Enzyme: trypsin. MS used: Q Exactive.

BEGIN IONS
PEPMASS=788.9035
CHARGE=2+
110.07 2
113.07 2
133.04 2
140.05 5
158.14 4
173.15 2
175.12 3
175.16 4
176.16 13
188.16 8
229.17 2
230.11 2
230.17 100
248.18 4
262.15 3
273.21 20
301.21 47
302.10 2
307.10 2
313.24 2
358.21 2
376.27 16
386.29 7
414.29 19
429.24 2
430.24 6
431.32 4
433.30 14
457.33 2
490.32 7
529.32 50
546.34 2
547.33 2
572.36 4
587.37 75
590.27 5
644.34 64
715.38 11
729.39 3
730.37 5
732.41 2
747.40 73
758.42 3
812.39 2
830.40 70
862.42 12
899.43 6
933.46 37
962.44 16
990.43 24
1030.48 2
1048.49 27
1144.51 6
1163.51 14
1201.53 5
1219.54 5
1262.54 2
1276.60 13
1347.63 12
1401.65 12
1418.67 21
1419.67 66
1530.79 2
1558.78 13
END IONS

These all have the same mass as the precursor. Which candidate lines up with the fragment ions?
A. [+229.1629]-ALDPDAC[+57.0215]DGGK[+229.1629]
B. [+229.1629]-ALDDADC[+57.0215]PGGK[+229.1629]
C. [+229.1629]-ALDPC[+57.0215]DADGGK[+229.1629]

Choice B ([+229.1629]-ALDDADC[+57.0215]PGGK[+229.1629]). Ion matches (b and y): 11 for A, 19 for B and 11 for C.

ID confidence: almost certain, 99%
Fragment assignments:
- 376.27: y1+
- 433.30: y2+
- 490.32: y3+
- 587.37: y4+
- 747.40: y5+
- 862.42: y6+
- 933.46: y7+
- 1048.49: y8+
- 1163.51: y9+
- 1276.60: y10+
- 301.21: b1+
- 414.29: b2+
- 529.32: b3+
- 644.34: b4+
- 715.38: b5+
- 830.40: b6+
- 990.43: b7+
- 1144.51: b9+
- 1201.53: b10+
- 730.37: y5-NH3+
- 1030.48: y8-H2O+
- 812.39: b6-H2O+
- 273.21: a1+
- 386.29: a2+
- 962.44: a7+
- 302.10: int DDA
- 133.04: immonium C(cam)
- 230.17: tag ion